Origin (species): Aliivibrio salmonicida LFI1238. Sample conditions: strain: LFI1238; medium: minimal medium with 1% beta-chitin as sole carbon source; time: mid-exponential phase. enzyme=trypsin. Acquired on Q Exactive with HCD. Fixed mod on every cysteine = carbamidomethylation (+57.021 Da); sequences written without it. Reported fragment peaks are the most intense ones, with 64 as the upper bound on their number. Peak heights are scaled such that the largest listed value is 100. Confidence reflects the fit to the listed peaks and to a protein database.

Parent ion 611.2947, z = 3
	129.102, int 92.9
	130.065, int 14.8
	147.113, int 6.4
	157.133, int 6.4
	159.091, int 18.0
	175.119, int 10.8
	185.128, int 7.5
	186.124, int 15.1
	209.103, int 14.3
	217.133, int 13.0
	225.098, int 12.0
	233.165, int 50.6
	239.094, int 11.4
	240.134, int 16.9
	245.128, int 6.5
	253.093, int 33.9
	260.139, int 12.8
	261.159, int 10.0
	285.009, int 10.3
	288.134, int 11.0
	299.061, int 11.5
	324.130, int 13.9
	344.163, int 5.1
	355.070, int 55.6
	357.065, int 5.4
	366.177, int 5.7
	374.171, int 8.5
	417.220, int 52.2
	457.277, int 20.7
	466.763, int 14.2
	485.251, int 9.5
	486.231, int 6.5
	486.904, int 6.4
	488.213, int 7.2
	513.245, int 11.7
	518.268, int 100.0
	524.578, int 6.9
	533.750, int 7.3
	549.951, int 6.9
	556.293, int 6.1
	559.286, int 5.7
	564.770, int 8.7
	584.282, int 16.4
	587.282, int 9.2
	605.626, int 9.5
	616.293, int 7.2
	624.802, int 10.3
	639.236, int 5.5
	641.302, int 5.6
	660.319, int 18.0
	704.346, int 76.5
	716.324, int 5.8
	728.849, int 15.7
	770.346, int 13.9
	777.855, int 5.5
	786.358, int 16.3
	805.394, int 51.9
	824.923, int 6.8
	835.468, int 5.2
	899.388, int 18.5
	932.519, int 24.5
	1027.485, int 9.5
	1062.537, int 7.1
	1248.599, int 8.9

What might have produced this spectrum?
#1 FLDHAGEEKTWTGQGR, secure

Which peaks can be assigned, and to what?
y1 175.119
y4 417.220
y5 518.268
y6 704.346
y7 805.394
y9 1062.537
y11 1248.599
y11(2+) 624.802
y12(2+) 660.319
y13(2+) 728.849
y14(2+) 786.358
y14(3+) 524.578
b2 261.159
b4 513.245
b5 584.282
b6 641.302
b7 770.346
b8 899.388
b9 1027.485
b10(2+) 564.770
y6-NH3(2+) 344.163
y10-H2O(2+) 587.282
y11-NH3(2+) 616.293
y14-NH3(2+) 777.855
a2 233.165
a4 485.251
internal HA 209.103
internal DH-CO 225.098
internal DH 253.093
internal TW-CO 260.139
internal TW 288.134
internal DHA 324.130
internal LDH 366.177
immonium W 159.091
Probable co-eluting peptide: GKPFENVEPSYKPNVK/3 at m/z 611.66, with y1 147.113, b2 186.124, y4 457.277, b5 559.286, y7 835.468, y8 932.519